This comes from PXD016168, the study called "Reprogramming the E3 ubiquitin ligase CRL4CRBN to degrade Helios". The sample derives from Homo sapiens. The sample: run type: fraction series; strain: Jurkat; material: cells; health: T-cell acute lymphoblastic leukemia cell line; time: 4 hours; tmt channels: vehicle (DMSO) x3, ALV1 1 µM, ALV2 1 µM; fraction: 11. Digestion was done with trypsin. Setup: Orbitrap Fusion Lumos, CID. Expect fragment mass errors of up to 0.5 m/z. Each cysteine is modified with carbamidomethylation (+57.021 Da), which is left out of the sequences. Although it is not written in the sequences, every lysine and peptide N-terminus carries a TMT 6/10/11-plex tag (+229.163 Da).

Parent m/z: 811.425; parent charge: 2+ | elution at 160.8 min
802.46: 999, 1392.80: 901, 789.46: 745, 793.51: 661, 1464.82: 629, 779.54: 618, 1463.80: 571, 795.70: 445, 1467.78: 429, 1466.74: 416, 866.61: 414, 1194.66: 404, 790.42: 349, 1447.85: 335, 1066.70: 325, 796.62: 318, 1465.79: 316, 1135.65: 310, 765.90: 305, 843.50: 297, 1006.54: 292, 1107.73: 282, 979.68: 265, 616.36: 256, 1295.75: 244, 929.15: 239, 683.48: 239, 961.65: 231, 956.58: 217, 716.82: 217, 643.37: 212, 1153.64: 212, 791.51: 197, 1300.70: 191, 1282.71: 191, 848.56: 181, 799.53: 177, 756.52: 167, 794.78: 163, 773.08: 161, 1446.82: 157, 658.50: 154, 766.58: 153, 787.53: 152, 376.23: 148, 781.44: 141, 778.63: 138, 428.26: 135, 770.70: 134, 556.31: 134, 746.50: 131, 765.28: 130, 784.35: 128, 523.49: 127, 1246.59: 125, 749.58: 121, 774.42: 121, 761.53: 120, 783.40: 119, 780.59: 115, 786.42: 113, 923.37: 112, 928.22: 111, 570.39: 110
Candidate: PTSTYSLSSFFR
Estimated confidence: high, 99%
Elemental formula: C72[13C]4H113N16[15N]O22; Theoretical neutral mass: 1620.8351 Da; Bond coverage: 11 of 11; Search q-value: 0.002; From protein: Spermatogenesis-defective protein 39 homolog (VIPAS39, Q9H9C1); Position in protein: 103-114; Taxon: Homo sapiens; Observed mass: 1620.835 Da; Residues whose order the peaks leave open: none
Fragment annotation:
802.46: 999 <precursor-H2O²⁺>, 1392.80: 901 <?>, 789.46: 745 <?>, 793.51: 661 <?>, 1464.82: 629 <?>, 779.54: 618 <b5>, 1463.80: 571 <?>, 795.70: 445 <?>, 1467.78: 429 <?>, 1466.74: 416 <?>, 866.61: 414 <b6>, 1194.66: 404 <y10>, 790.42: 349 <?>, 1447.85: 335 <b11>, 1066.70: 325 <b8>, 796.62: 318 <?>, 1465.79: 316 <?>, 1135.65: 310 <b9-H2O>, 765.90: 305 <?>, 843.50: 297 <y7>, 1006.54: 292 <y8>, 1107.73: 282 <y9>, 979.68: 265 <b7>, 616.36: 256 <b4>, 1295.75: 244 <y11>, 929.15: 239 <?>, 683.48: 239 <?>, 961.65: 231 <b7-H2O>, 956.58: 217 <?>, 716.82: 217 <?>, 643.37: 212 <y5>, 1153.64: 212 <b9>, 791.51: 197 <?>, 1300.70: 191 <b10>, 1282.71: 191 <b10-H2O>, 848.56: 181 <b6-H2O>, 799.53: 177 <?>, 756.52: 167 <y6>, 794.78: 163 <?>, 773.08: 161 <?>, 1446.82: 157 <?>, 658.50: 154 <?>, 766.58: 153 <?>, 787.53: 152 <?>, 376.23: 148 <?>, 781.44: 141 <?>, 778.63: 138 <?>, 428.26: 135 <b2>, 770.70: 134 <?>, 556.31: 134 <y4>, 746.50: 131 <?>, 765.28: 130 <?>, 784.35: 128 <?>, 523.49: 127 <?>, 1246.59: 125 <?>, 749.58: 121 <?>, 774.42: 121 <?>, 761.53: 120 <b5-H2O>, 783.40: 119 <?>, 780.59: 115 <b5+i>, 786.42: 113 <?>, 923.37: 112 <?>, 928.22: 111 <?>, 570.39: 110 <?>